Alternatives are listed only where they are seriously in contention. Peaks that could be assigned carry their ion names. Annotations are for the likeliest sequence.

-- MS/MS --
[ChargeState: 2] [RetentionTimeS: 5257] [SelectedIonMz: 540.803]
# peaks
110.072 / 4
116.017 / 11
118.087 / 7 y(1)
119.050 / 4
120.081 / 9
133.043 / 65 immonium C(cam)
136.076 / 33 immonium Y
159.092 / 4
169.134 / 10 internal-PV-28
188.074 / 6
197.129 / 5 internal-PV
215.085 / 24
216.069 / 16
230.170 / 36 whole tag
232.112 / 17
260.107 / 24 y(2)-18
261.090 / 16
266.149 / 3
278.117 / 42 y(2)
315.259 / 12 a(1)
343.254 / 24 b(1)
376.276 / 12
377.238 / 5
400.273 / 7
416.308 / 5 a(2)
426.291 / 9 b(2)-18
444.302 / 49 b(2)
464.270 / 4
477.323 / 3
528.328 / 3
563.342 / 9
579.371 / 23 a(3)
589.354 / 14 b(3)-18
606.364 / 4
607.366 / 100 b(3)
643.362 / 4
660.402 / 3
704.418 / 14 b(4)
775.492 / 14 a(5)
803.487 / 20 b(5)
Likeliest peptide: (tmt)-LTYPVC(cam)V (99%)
Modified residues: a TMT 6/10/11-plex tag on the N-terminus and carbamidomethylation on C6; Bonds covered: 6 of 6; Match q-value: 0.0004; Observed mass: 1079.591 Da

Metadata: Species sampled: Felis catus. Sample conditions: material: serum. The peptides result from digestion with trypsin. MS/MS acquired on Q Exactive.